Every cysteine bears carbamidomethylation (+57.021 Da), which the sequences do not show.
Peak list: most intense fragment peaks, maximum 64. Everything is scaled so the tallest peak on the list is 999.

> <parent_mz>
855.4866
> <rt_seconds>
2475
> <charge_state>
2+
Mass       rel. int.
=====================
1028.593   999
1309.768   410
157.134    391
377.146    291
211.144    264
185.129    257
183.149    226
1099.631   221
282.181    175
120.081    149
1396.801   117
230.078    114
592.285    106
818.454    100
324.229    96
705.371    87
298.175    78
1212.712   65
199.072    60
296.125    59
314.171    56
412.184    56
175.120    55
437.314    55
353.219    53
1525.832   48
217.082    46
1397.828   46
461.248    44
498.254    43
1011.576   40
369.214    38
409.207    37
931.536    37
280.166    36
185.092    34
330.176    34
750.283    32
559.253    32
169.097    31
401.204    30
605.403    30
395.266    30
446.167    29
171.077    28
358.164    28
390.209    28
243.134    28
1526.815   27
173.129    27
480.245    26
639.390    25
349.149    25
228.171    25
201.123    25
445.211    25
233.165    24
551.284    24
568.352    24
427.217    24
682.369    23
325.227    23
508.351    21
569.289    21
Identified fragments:
175.12,y1 +R
390.21,y3 +TN
461.25,y4 +A
592.29,y5 +M
705.37,y6 +I
818.45,y7 +L
931.54,y8 +I
1028.59,y9 +P
1099.63,y10 +A
1212.71,y11 +L
1309.77,y12 +P
1396.80,y13 +S
1525.83,y14 +E
185.13,b2 +AI
314.17,b3 +E
401.20,b4 +S
498.25,b5 +P
682.37,b7 +LA
1011.58,y9-NH3
480.25,b5-H2O
157.13,a2
169.10,int. AP
183.15,int. PL-CO
185.09,int. SP
199.07,int. ES-H2O
211.14,int. PL
217.08,int. ES
243.13,int. IE
280.17,int. SPL-H2O
282.18,int. PLA
298.18,int. SPL
324.23,int. PIL
369.21,int. SPLA
395.27,int. LAPI
427.22,int. IESP
437.31,int. PILI
568.35,int. PILIM
605.40,int. PLAPIL
639.39,int. PILIMA
Peptide call: AIESPLAPILIMATNR
Posterior probability: 0.99
Molecular formula: C76H132N20O22S | Source protein: RuvB-like helicase (PF3D7_1106000, Q8IIU3)

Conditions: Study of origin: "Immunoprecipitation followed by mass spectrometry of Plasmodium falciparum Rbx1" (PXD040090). Organism: Plasmodium falciparum 3D7. Experimental condition: genotype: episomal PfRbx1-myc expression; treatment: Myc-Trap immunoprecipitation; extract: anti-Myc immunoprecipitate eluate. The digesting enzyme was trypsin. Mass spectrometer Q Exactive HF, fragmentation HCD.